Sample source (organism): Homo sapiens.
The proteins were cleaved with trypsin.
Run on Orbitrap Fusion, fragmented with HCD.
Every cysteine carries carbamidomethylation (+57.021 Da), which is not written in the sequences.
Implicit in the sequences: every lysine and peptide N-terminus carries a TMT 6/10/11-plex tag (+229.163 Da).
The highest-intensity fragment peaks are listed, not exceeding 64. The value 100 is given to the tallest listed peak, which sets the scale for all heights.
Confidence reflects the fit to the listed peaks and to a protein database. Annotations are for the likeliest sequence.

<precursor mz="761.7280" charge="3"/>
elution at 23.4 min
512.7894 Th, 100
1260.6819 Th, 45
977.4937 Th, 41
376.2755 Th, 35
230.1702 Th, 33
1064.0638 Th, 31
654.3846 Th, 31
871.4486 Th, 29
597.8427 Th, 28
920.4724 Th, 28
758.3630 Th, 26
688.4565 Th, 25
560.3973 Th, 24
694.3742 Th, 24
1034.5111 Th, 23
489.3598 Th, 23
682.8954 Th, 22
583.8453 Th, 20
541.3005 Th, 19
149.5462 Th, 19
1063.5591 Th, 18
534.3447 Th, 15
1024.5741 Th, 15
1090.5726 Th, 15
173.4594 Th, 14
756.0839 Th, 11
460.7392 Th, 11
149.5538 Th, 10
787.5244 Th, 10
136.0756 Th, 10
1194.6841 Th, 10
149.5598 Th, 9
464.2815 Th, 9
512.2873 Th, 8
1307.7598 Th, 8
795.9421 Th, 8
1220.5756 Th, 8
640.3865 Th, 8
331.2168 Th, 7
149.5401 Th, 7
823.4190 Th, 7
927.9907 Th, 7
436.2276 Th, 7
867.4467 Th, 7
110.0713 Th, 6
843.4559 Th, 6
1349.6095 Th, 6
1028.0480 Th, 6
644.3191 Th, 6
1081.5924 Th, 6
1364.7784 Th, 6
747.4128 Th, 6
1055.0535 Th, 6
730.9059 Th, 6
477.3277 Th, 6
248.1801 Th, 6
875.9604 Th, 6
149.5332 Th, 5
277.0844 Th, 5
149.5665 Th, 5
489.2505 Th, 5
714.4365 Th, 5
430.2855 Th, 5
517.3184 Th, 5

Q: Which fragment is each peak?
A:
376.2755: y1 +K
489.3598: y2 +L
560.3973: y3 +A
688.4565: y4 +Q
787.5244: y5 +V
644.3191: b5
758.3630: b6 +N
871.4486: b7 +L
1034.5111: b8 +Y
1220.5756: b10 +GE
1349.6095: b11 +E
331.2168: a1
843.4559: a7
136.0756: Imm-Y
230.1702: whole tag

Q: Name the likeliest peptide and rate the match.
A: EGGGNNLYGEEM[+15.9949]VQALK (confident, 99%)